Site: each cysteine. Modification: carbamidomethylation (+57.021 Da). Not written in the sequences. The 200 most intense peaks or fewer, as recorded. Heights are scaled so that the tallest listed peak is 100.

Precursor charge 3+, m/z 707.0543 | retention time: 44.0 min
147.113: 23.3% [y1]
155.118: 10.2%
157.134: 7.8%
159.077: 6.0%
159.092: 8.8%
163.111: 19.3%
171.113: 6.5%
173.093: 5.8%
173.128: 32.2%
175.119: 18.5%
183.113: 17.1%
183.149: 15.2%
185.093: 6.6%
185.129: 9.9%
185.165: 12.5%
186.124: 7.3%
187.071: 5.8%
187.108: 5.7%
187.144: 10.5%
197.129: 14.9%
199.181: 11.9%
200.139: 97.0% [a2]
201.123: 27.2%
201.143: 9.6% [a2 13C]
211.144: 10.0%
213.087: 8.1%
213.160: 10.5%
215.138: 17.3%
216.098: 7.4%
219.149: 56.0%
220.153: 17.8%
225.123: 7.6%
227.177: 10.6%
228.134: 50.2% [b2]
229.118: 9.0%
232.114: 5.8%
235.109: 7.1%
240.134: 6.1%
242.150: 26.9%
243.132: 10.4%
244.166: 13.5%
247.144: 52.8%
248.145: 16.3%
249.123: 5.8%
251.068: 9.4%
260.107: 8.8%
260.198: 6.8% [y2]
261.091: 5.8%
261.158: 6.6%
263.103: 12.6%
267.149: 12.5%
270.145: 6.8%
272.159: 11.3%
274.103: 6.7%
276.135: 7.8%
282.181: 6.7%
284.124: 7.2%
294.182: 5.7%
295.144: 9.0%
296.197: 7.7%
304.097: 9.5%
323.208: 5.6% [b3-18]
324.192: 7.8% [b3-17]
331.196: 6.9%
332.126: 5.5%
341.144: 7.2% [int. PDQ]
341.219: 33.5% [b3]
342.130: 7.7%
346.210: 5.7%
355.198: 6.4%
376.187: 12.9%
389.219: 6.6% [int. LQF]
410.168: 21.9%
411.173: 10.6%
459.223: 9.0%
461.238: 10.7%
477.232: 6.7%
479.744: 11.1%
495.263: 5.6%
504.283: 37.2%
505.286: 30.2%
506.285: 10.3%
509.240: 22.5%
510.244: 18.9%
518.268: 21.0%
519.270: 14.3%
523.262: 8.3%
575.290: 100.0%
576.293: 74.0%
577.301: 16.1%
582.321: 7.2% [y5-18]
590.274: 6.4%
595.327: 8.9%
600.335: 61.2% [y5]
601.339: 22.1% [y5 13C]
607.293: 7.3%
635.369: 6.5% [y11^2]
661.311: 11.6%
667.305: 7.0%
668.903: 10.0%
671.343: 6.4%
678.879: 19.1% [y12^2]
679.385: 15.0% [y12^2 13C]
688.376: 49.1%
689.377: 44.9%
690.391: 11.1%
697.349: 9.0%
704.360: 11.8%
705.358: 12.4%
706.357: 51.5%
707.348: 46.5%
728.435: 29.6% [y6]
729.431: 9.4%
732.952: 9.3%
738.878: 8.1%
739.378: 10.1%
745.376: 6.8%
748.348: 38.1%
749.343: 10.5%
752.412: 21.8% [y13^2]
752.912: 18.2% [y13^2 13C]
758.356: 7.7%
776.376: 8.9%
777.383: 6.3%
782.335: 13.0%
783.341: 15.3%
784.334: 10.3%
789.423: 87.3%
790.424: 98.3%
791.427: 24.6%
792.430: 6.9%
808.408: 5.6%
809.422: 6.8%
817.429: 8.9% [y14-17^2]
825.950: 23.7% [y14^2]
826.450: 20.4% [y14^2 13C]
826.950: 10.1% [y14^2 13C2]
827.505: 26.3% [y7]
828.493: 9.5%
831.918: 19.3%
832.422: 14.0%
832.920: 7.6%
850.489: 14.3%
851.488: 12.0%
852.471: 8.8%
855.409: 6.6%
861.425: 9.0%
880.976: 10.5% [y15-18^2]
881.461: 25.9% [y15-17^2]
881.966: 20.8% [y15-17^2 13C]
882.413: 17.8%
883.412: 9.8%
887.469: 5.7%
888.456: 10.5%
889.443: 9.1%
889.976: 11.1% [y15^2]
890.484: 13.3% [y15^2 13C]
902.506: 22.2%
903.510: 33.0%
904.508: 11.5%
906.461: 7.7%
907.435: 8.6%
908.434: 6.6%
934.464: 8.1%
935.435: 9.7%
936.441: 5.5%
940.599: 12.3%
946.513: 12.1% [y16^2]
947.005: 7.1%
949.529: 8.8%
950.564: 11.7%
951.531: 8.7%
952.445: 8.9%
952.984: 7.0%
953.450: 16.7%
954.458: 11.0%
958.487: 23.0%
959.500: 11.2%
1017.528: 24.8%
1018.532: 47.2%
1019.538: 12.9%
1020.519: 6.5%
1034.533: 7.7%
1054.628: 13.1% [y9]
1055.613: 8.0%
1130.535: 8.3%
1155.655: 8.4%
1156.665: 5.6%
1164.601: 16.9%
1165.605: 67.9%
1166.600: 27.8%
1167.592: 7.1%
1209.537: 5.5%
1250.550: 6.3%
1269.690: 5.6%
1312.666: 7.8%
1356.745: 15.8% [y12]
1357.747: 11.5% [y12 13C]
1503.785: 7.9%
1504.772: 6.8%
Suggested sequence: NLLQFFSNTNIVKPDQIK - very high, 99%
PTMs: none
Elemental formula: C97H155N25O28
Theoretical neutral mass: 2118.1473 Da
Precursor neutral mass: 2118.141 Da

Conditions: Origin (species): Pocillopora acuta. Pools of 10 larvae extracted with TFA and neutralised with Tris, reduced (TCEP), alkylated (chloroacetamide), trypsin-digested and C18-desalted. NanoLC on CSH C18 with a 45 min gradient, Q Exactive HF, positive ESI, Top20 DDA. Sample details: material: whole larvae (pool of 10); time: stage 4 settler. The digestion used trypsin. Acquisition details: instrument Q Exactive HF, fragmentation HCD.